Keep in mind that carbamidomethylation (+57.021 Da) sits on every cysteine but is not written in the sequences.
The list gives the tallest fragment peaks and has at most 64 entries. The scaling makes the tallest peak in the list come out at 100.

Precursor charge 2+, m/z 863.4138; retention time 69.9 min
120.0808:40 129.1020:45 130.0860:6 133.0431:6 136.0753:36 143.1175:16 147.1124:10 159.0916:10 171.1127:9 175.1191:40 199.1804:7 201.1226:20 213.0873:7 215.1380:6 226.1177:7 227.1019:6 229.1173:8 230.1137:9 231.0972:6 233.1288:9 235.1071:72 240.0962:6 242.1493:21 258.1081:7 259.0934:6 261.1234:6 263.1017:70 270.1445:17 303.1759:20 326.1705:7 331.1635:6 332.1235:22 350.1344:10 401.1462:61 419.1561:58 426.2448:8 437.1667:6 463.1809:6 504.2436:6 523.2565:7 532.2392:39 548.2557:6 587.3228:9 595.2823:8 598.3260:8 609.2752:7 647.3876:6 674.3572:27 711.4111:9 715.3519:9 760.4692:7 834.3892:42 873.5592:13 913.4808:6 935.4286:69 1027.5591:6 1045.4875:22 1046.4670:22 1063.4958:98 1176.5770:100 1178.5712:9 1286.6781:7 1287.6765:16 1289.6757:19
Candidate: DFSSIIQTCSGNIQR [very high]
Modifications: only the fixed ones | Precursor error: -1.2 ppm | Intensity explained: 65% | Species: Homo sapiens | Precursor neutral mass: 1724.813 Da | Order not shown by the fragments: D1-F2, G11-I13
Peak labels: 175.1191 (y1); 303.1759 (y2); 587.3228 (y5); 674.3572 (y6); 834.3892 (y7); 935.4286 (y8); 1063.4958 (y9); 1176.5770 (y10); 1289.6757 (y11); 263.1017 (b2); 350.1344 (b3); 437.1667 (b4); 1045.4875 (y9-H2O); 1046.4670 (y9-NH3); 332.1235 (b3-H2O); 419.1561 (b4-H2O); 532.2392 (b5-H2O); 235.1071 (a2); 201.1226 (internal SI); 230.1137 (internal QT); 242.1493 (internal IQ); 120.0808 (immonium F); 133.0431 (immonium C(cam))

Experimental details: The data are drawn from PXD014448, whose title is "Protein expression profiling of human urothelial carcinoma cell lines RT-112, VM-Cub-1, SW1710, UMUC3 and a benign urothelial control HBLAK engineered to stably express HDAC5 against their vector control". In terms of species, the sample is from Homo sapiens. Sample conditions: strain: SW1710; material: cultured cells; genotype: HDAC5 overexpression (lentiviral); health: urothelial carcinoma; medium: DMEM GlutaMAX with 10% fetal calf serum. The protease used was trypsin. Fragment spectra were generated by HCD and measured on Q Exactive.